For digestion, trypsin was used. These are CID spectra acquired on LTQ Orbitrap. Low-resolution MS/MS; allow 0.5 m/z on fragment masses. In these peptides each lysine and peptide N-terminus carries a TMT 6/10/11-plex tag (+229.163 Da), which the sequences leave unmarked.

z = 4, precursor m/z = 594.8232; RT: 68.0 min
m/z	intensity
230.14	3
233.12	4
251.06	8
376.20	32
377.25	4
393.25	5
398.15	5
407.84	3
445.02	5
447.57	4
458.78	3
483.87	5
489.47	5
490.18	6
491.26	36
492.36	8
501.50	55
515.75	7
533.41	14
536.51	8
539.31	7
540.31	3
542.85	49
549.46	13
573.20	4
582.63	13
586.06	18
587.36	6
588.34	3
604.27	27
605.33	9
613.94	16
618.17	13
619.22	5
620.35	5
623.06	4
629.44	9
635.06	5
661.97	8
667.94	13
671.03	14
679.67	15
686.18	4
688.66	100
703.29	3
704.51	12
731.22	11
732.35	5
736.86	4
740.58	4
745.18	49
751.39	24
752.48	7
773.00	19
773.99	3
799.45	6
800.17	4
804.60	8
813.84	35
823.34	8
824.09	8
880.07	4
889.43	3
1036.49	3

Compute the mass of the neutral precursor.
Applying (m/z − 1.00728) × 4 yields 2375.264 Da.

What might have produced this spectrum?
1) YPQLTGFHSDLHFLDK 99%

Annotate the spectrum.
m/z 376.20: y1 +K
m/z 491.26: y2 +D
m/z 604.27: y3 +L
m/z 751.39: y4 +F
m/z 501.50: y6^2+ +LH
m/z 671.03: y9^2+ +HSD
m/z 773.00: y11^2+ +GF
m/z 823.34: y12^2+ +T
m/z 549.46: y12^3+
m/z 880.07: y13^2+ +L
m/z 393.25: b1 +Y
m/z 490.18: b2 +P
m/z 618.17: b3 +Q
m/z 731.22: b4 +L
m/z 889.43: b6 +TG
m/z 1036.49: b7 +F
m/z 688.66: b10^2+ +HSD
m/z 745.18: b11^2+ +L
m/z 813.84: b12^2+ +H
m/z 542.85: b12^3+
m/z 629.44: b14^3+ +FL
m/z 667.94: b15^3+ +D
m/z 377.25: y1 isotope
m/z 492.36: y2 isotope
m/z 605.33: y3 isotope
m/z 619.22: b3 isotope
m/z 732.35: b4 isotope
m/z 752.48: y4 isotope

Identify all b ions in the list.
b1, b2, b3, b4, b6, b7, b10, b11, b12, b14 and b15.

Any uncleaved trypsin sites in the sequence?
Zero missed sites.